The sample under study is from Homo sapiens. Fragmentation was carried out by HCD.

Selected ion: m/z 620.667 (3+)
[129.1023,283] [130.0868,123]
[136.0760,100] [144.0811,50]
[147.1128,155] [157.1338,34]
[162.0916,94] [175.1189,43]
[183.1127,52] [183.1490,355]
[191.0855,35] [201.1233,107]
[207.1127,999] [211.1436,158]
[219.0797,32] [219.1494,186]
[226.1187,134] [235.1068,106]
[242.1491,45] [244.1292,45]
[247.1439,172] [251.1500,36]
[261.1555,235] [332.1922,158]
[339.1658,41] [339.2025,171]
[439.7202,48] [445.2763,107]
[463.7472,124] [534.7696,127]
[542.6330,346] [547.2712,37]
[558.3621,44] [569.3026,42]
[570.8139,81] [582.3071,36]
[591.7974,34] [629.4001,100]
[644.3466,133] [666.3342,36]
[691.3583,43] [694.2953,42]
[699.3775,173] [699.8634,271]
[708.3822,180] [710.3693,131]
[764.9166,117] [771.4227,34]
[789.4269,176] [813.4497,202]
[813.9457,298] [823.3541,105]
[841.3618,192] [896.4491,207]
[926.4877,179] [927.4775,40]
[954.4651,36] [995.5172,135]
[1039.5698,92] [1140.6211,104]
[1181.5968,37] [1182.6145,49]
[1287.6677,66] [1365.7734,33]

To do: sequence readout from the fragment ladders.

The precursor sits at m/z 620.667 with charge 3+, so the neutral mass is 1858.979 Da.

y series, read from the C-terminus, beginning at water plus a proton (19.018):
y1 147.1128: +128.0950 = K
y2 261.1555: +114.0427 = N
y3 332.1922: +71.0367 = A
y4 445.2763: +113.0841 = L/I
y5 558.3621: +113.0858 = L/I
y6 629.4001: +71.0380 = A
y7 789.4269: +160.0268 = C(+57.02)
y8 926.4877: +137.0608 = H
y9 1039.5698: +113.0821 = L/I
y10 1140.6211: +101.0513 = T
How far from the last y ion to MH+? 719.37 = a gap (residues unknown)

So far the sequence reads <gap 719.37>TLHC(+57.02)ALLANK, with masses in place of the unread parts. Each L may be isoleucine.

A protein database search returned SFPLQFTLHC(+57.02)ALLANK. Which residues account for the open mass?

Gap 719.37 -> SFPLQF (719.364)
The whole peptide comes to 1858.976 Da, against 1858.979 measured.

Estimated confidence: firm
Assignments: 207.1127 -> a2, 183.1490 -> PL-CO internal, 542.6330 -> y14^3, 813.9457 -> y14^2 isotope, 129.1023 -> y1-H2O, 699.8634 -> y12-NH3^2, 261.1555 -> y2, 813.4497 -> y14^2, 708.3822 -> y12^2, 926.4877 -> y8, 789.4269 -> y7, 699.3775 -> y12-H2O^2, 339.2025 -> PLQ internal, 211.1436 -> PL internal, 332.1922 -> y3, 147.1128 -> y1, 644.3466 -> y11^2, 463.7472 -> y8^2, 130.0868 -> y1-NH3, 445.2763 -> y4, 235.1068 -> b2, 1140.6211 -> y10, 629.4001 -> y6, 1039.5698 -> y9, 570.8139 -> y10^2, 242.1491 -> LQ internal, 244.1292 -> y2-NH3, 558.3621 -> y5, 251.1500 -> LH internal